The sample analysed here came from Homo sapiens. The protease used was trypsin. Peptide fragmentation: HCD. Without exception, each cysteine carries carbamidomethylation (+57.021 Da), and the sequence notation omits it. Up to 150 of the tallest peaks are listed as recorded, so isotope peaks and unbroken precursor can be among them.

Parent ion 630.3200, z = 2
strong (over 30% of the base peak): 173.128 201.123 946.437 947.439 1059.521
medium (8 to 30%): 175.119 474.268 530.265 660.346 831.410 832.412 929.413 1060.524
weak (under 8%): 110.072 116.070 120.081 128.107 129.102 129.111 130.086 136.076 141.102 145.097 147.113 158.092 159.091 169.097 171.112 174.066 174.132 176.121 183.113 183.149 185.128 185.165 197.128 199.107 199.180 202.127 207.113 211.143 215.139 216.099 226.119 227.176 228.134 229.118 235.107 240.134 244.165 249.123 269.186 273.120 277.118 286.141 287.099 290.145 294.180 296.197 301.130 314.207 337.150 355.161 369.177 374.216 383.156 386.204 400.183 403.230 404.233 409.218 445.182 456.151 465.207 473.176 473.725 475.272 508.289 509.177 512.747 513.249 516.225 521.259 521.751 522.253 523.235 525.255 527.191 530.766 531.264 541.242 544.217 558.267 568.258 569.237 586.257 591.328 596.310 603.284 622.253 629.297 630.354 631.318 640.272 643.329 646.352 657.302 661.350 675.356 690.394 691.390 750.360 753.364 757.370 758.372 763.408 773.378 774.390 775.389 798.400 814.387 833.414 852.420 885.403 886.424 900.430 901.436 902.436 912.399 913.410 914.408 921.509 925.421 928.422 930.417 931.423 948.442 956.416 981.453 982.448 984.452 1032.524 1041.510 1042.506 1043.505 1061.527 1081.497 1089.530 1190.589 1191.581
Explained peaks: y1 +R at 175.12, y2 +D at 290.15, y3 +I at 403.23, y4 +A at 474.27, y5 +W at 660.35, y6 +N at 774.39, y7 +G at 831.41, y8 +N[Deamidated] at 946.44, y8++ at 473.73, y9 +I at 1059.52, y9++ at 530.27, b2 +SI at 201.12, b3 +I at 314.21, y1-NH3 at 158.09, y2-NH3 at 273.12, y3-NH3 at 386.20, y6-NH3 at 757.37, y7-NH3 at 814.39, y8-H2O at 928.42, y8-NH3 at 929.41, y8-NH3++ at 465.21, y9-H2O at 1041.51, y9-H2O++ at 521.26, y9-NH3++ at 521.75, b2-H2O at 183.11, b3-H2O at 296.20, a2 at 173.13, AI internal at 185.13, II-CO internal at 199.18, II internal at 227.18, IN[Deamidated] internal at 229.12, IN[Deamidated]G internal at 286.14, N[Deamidated]GN internal at 287.10, NW internal at 301.13, IN[Deamidated]GN internal at 400.18, N[Deamidated]GNW internal at 473.18, immonium W at 159.09, a2 iso1 at 174.13, y1 iso1 at 176.12, b2 iso1 at 202.13, y3 iso1 at 404.23, y4 iso1 at 475.27, y9-NH3++ iso1 at 522.25, y9++ iso1 at 530.77, y9++ iso2 at 531.26, y5 iso1 at 661.35, y6-NH3 iso1 at 758.37, y6 iso1 at 775.39, y7 iso1 at 832.41, y7 iso2 at 833.41, y8-NH3 iso1 at 930.42, y8-NH3 iso2 at 931.42, y8 iso1 at 947.44, y8 iso2 at 948.44, y9-H2O iso1 at 1042.51, y9-H2O iso2 at 1043.51, y9 iso1 at 1060.52, y9 iso2 at 1061.53
Top hit: SIIN[Deamidated]GNWAIDR, 0.99
Modifications: deamidation on N4
Calculated monoisotopic mass: 1258.6306 Da
Error: -4.1 ppm
Matched intensity: 84%
Organism: Homo sapiens
Precursor neutral mass: 1258.625 Da